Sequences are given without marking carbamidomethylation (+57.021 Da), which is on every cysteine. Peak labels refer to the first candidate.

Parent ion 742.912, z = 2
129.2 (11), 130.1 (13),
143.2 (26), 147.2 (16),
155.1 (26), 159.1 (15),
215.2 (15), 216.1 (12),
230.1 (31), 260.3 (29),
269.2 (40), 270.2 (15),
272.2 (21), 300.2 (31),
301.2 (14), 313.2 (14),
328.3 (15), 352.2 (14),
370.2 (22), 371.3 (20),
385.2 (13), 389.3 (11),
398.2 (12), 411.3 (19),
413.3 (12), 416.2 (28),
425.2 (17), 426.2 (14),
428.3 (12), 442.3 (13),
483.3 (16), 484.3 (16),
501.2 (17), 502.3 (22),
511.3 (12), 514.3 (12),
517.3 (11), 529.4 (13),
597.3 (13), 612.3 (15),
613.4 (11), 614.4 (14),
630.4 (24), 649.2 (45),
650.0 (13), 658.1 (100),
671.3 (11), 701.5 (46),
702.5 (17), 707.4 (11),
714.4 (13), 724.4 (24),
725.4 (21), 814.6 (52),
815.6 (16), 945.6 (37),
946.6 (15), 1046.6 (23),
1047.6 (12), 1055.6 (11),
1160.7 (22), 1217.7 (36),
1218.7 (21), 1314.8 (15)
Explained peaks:
m/z 658.1: y12++
m/z 814.6: y7
m/z 701.5: y6
m/z 945.6: y8
m/z 1217.7: y11
m/z 260.3: y2
m/z 143.2: a2
m/z 630.4: y5
m/z 1046.6: y9
m/z 1160.7: y10
m/z 502.3: y4
m/z 1218.7: y11 isotope
m/z 411.3: a5
m/z 702.5: y6 isotope
m/z 147.2: y1
m/z 815.6: y7 isotope
m/z 946.6: y8 isotope
m/z 1314.8: y12
m/z 130.1: y1-NH3
m/z 1047.6: y9 isotope
m/z 671.3: b7
m/z 129.2: y1-H2O
m/z 389.3: y3
What it could be:
1. GLPGNTMLAQLELK [0.99]
Chemical formula: C65H113N17O20S
Monoisotopic mass: 1483.8069 Da
Explained intensity: 45%
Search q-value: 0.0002
Protein match: GTP-binding protein, putative (Tb10.6k15.3230, Q38AM0)
Protein's organism: Trypanosoma brucei
Observed mass: 1483.809 Da
Order not shown by the fragments: G1-L2

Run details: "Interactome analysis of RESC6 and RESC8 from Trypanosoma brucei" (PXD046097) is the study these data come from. Sampled organism(s): Trypanosoma brucei. Recorded for this sample: strain: procyclic form 29-13; material: mitochondrial extract; extract: streptavidin pulldown of biotinylated proteins; genotype: RESC6-TurboID, RESC14 RNAi. The protease here was trypsin. Spectra were recorded on Orbitrap Fusion Lumos using HCD fragmentation. Fragment tolerance: 0.5 m/z.